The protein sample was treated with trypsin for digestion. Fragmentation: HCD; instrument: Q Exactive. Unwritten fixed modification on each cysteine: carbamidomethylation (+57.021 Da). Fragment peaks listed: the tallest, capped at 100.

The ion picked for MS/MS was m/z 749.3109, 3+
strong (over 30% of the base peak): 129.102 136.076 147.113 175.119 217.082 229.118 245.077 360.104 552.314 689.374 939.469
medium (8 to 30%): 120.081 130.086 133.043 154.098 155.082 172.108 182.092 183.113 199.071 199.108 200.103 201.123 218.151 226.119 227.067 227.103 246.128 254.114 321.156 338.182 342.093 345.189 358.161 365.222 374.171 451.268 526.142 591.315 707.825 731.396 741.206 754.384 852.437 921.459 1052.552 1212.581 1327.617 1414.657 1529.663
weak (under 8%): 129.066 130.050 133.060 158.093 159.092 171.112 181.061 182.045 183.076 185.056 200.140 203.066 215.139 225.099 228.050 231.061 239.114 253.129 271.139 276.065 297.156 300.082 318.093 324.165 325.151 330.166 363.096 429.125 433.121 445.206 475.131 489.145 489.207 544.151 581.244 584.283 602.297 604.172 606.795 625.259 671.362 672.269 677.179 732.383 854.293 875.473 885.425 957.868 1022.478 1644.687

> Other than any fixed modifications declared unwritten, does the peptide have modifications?
Yes. Reportable: deamidation on N2.

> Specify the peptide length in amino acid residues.
18 residues long.

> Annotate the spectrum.
175.119 [y1 +R], 338.182 [y2 +Y], 451.268 [y3 +I], 552.314 [y4 +T], 689.374 [y5 +H], 345.189 [y5^2], 852.437 [y6 +Y], 939.469 [y7 +S], 1052.552 [y8 +I], 1212.581 [y9 +C], 606.795 [y9^2], 1327.617 [y10 +D], 707.825 [y11^2 +S], 1529.663 [y12 +D], 1644.687 [y13 +D], 229.118 [b2 +LN[Deamidated]], 358.161 [b3 +E], 158.093 [y1-17], 321.156 [y2-17], 671.362 [y5-18], 921.459 [y7-18], 201.123 [a2], 330.166 [a3], 300.082 [internal-DDS-18], 318.093 [internal-DDS], 342.093 [internal-N[Deamidated]ED-18], 360.104 [internal-N[Deamidated]ED], 363.096 [internal-SDC], 433.121 [internal-DDSD], 475.131 [internal-DEDD], 489.145 [internal-N[Deamidated]EDE], 489.207 [internal-SYHT], 133.043 [Imm-C(cam)], 136.076 [Imm-Y]

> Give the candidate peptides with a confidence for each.
LN[Deamidated]EDEDDSDCISYHTIYR
Reliability: almost certain, 98%

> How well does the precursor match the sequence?
Using the theoretical m/z of 749.3112, one obtains an error of -0.4 ppm.

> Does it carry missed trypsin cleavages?
No site was missed.

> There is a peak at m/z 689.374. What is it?
m/z 689.374 is y5: the last 5 residues (HTIYR), charge 1+.